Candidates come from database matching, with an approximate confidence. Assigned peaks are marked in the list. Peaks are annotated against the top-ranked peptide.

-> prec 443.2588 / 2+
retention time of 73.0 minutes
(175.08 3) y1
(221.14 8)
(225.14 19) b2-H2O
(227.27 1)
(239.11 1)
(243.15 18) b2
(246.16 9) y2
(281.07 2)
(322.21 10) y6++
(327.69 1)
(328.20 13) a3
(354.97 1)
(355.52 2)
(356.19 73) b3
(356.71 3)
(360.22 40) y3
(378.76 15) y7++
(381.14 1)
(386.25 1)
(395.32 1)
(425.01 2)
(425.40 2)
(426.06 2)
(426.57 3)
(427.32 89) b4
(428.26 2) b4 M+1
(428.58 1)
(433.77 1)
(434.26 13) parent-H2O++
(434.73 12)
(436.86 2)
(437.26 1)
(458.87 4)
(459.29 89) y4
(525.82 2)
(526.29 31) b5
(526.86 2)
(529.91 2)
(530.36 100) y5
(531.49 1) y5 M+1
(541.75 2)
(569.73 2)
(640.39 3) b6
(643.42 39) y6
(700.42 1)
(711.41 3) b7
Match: [Acetyl]-SIIAVNAR (99%)
PTMs: acetylation on the N-terminus
Calculated mass: 884.5080 Da
Matched intensity: 90%
Bond coverage: 7 of 7
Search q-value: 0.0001
Protein match: phosphopyruvate hydratase (AB1Y20_011702, A0AB34IJ96)
Organism: Prymnesium parvum
Measured neutral mass: 884.503 Da
Order not fixed by the main ion series: none

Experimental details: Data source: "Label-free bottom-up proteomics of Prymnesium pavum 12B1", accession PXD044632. Sample: Prymnesium parvum. Sample conditions: strain: 12B1; material: lyophilized cell pellet; extract: tryptic peptides (urea/SDS lysate). Proteins were digested with trypsin. How were the spectra acquired? On Orbitrap Fusion, using CID. Expect fragment mass errors of up to 0.5 m/z.